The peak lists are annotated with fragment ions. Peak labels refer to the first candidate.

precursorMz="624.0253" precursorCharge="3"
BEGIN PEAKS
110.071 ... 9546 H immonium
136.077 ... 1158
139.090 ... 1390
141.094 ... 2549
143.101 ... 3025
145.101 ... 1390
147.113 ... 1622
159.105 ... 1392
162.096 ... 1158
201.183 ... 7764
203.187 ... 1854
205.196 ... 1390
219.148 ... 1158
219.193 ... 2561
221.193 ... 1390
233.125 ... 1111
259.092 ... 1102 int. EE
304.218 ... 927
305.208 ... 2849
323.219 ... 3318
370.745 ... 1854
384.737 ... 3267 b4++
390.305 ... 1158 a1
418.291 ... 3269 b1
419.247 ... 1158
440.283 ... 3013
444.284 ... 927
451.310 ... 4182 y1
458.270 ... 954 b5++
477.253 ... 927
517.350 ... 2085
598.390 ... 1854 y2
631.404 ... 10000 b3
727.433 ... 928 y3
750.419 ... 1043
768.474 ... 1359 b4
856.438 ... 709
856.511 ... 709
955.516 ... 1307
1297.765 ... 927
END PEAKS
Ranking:
  [iTRAQ8plex]-LVNHFVEEFK[iTRAQ8plex] - 99%
Calculated monoisotopic mass: 1869.0610 Da; Matched intensity: 42%; Bonds covered: 7 of 9; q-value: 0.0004; From protein: Heat shock 70 kDa protein 1A (HSPA1A, P0DMV8); Protein's organism: Homo sapiens; Precursor neutral mass: 1869.054 Da

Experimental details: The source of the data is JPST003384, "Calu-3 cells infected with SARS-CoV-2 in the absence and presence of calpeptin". organism=Homo sapiens. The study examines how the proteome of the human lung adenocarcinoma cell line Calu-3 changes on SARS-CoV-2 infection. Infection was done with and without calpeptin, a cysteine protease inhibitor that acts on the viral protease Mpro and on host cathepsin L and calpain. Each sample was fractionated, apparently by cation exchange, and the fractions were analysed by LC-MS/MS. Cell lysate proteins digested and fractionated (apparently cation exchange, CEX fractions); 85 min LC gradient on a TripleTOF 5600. Digestion of the proteins employed trypsin. Recorded on TripleTOF 5600.